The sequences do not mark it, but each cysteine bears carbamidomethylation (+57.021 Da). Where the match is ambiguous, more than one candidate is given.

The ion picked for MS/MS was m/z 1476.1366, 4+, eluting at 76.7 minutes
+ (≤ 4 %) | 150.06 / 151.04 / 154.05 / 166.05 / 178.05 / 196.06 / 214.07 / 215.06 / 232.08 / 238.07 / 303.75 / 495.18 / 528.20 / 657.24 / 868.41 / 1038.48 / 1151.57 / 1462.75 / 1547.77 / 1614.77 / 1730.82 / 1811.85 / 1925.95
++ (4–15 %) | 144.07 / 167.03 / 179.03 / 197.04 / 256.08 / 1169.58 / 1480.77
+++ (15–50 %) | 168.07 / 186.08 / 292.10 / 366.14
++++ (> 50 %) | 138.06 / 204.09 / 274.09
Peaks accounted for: none made
Interpretation: no peptide assigned

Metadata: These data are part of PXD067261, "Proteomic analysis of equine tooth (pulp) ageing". The sample comes from Equus caballus. Proteolysis was carried out with trypsin. The instrument was Q Exactive HF.